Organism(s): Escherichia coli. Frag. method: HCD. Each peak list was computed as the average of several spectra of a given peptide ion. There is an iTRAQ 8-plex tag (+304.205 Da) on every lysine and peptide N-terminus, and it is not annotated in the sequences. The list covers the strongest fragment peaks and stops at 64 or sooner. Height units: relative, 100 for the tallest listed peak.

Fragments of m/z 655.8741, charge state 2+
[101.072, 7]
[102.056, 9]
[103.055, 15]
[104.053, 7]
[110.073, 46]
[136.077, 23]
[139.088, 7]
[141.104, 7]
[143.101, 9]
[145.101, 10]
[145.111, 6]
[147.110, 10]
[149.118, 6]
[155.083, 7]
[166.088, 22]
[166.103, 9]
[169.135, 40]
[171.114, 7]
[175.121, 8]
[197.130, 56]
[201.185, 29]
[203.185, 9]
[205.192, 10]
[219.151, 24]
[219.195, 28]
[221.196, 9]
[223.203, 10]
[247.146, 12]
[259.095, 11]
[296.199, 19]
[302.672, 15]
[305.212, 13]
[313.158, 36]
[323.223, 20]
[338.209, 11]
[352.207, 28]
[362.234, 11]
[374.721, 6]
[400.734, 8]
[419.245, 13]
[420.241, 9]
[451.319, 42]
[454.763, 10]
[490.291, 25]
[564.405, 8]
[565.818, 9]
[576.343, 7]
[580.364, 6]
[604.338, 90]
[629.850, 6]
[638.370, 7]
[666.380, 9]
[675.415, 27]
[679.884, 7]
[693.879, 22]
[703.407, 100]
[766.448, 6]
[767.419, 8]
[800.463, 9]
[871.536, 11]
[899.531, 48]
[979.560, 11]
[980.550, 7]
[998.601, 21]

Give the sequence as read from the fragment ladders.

For precursor m/z 655.8741 and charge 2+: neutral mass 1309.734 Da.

b ladder from the N-terminus, baseline proton = 1.007:
b1 362.234: +361.227 = G with the terminal +304.21
b2 490.291: +128.057 = Q
b3 604.338: +114.047 = N
b4 703.407: +99.069 = V
b5 800.463: +97.056 = P
b6 899.531: +99.068 = V
b7 998.601: +99.070 = V
End of the b ladder to MH+ - H2O: 294.13 = a gap consistent with F + F

So far the sequence reads GQNVPVV[gap 294.13], with masses in place of the unread parts.

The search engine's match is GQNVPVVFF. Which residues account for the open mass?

Gap 294.13 -> FF (294.137)
Peptide mass: 1309.734 Da (calculated).

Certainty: 99%
Assigned peaks: y1+ = 166.088, y2+ = 313.158, b1+ = 362.234, b2+ = 490.291, b3+ = 604.338, b4+ = 703.407, b5+ = 800.463, b6+ = 899.531, b7+ = 998.601, a3+ = 576.343, a4+ = 675.415, a6+ = 871.536, internal VPV = 296.199, Imm-Q = 101.072, tag ion = 305.212